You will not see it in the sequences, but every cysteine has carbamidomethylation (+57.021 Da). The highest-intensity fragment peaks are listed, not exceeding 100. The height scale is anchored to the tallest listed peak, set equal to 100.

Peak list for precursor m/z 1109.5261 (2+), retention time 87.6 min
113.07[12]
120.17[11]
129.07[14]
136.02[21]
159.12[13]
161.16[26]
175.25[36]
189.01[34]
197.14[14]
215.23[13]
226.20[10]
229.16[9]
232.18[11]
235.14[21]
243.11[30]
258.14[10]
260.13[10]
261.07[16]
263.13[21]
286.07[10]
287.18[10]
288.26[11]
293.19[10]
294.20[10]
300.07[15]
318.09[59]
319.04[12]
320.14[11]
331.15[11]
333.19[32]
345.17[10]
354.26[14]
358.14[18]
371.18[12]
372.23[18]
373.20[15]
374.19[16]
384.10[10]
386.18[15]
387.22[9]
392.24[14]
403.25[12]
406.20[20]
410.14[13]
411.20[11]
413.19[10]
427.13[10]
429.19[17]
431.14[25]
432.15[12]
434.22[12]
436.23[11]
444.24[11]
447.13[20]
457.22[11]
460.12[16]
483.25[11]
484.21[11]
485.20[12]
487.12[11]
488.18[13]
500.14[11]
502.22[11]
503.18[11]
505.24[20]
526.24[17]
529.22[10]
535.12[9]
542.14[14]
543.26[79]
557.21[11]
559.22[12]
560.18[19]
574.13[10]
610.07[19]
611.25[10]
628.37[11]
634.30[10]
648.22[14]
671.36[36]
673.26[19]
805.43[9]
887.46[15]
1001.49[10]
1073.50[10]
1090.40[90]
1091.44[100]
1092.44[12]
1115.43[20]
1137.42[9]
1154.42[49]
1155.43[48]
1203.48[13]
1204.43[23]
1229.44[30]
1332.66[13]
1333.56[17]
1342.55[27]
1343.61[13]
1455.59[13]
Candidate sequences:
  GMEIEYVELPTSSFAEM(+15.99)IR (confidence 90%)
Formula: C97H152N22O33S2
Mass error: +1.9 ppm
Bond coverage: 9 of 18
Measured neutral mass: 2217.038 Da
Peak identities: 175.25 is y1 | 288.26 is y2 | 529.22 is y9^2 | 1154.42 is y10 | 634.30 is y11^2 | 189.01 is b2 | 318.09 is b3 | 431.14 is b4 | 560.18 is b5 | 300.07 is b3-18 | 413.19 is b4-18 | 542.14 is b5-18 | 403.25 is a4 | 120.17 is immonium F | 136.02 is immonium Y

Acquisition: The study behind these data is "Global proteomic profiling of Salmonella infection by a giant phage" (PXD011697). The specimen is from Salmonella phage SPN3US. Recorded for this sample: material: cells; medium: M9CA medium with glucose. The peptides come from proteins digested with trypsin. MS instrument: Orbitrap Fusion Lumos. Low-resolution MS/MS; allow 0.5 m/z on fragment masses.